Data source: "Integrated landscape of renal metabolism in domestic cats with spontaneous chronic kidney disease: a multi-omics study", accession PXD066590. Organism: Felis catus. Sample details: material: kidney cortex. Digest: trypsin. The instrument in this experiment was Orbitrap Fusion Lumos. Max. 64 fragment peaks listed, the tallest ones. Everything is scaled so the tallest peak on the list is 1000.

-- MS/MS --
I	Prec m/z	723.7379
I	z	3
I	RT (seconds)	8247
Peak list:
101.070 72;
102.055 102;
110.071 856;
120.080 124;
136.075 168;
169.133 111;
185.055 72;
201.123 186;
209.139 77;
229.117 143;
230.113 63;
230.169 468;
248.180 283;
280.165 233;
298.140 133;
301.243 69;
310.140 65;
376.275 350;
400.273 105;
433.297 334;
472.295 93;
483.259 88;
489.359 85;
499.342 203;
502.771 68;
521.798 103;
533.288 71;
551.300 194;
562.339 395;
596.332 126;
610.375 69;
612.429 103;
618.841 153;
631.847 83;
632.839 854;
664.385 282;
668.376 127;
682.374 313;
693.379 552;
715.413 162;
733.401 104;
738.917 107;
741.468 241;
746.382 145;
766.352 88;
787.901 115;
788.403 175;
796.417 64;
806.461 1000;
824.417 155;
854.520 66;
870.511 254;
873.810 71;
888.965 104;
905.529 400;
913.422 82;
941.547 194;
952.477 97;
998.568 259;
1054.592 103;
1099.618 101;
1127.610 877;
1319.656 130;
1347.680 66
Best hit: [+229.1629]-VAVLEEAGEHVLMEGK[+229.1629]
Est. probability: 99%
PTMs: a TMT 6/10/11-plex tag on the N-terminus and a TMT 6/10/11-plex tag on K16 | Taxon: Felis catus | Order taken from the database: V1-A2
Explained peaks:
| m/z | ion |
|---|---|
| 376.275 | y1 |
| 433.297 | y2 |
| 562.339 | y3 |
| 693.379 | y4 |
| 806.461 | y5 |
| 905.529 | y6 |
| 521.798 | y7++ |
| 400.273 | b2 |
| 499.342 | b3 |
| 612.429 | b4 |
| 741.468 | b5 |
| 870.511 | b6 |
| 941.547 | b7 |
| 998.568 | b8 |
| 1127.610 | b9 |
| 632.839 | b10++ |
| 682.374 | b11++ |
| 738.917 | b12++ |
| 301.243 | a1 |
| 1099.618 | a9 |
| 102.055 | E immonium |
| 110.071 | H immonium |
| 230.169 | cleaved tag |